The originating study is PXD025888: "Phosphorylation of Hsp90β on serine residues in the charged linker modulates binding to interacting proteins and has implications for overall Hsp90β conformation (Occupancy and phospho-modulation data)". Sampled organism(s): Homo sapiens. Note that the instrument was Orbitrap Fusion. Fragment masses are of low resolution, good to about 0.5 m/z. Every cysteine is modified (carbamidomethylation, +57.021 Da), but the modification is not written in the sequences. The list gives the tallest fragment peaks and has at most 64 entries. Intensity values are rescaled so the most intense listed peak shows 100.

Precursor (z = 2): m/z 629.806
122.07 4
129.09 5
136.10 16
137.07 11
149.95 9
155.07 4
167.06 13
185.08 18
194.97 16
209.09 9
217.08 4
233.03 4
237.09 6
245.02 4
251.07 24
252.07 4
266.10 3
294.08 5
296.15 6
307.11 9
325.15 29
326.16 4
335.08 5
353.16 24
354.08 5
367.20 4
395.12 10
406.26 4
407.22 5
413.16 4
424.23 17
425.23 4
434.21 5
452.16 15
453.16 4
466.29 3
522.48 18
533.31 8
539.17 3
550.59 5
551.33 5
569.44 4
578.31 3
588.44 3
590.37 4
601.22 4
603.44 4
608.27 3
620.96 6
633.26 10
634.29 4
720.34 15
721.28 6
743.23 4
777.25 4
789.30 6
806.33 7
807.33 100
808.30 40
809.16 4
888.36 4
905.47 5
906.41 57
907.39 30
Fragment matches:
185.08 → y1 +R(+10.01)
413.16 → y3 +VE
633.26 → y5 +GY
720.34 → y6 +S
807.33 → y7 +S
906.41 → y8 +V
522.48 → y9++ +H
601.22 → y11++ +TG
353.16 → b4
452.16 → b5 +V
539.17 → b6 +S
167.06 → y1-H2O
296.15 → y2-H2O
789.30 → y7-H2O
888.36 → y8-H2O
335.08 → b4-H2O
434.21 → b5-H2O
608.27 → b7-H2O
325.15 → a4
424.23 → a5
395.12 → y3-H2O or y7-H2O++
136.10 → immonium Y
354.08 → b4 isotope
453.16 → b5 isotope
634.29 → y5 isotope
721.28 → y6 isotope
808.30 → y7 isotope
907.39 → y8 isotope
ID: GTGHVSSGYVER(+10.01) [confident]
Cleavages seen: 8 of 11; Protein match: Serine/threonine-protein phosphatase 4 regulatory subunit 3A (PPP4R3A, Q6IN85); Protein positions: 23-34; Organism: Homo sapiens; Neutral mass: 1257.597 Da; Residues the ladder does not order: T2-G3, G8-Y9, V10-E11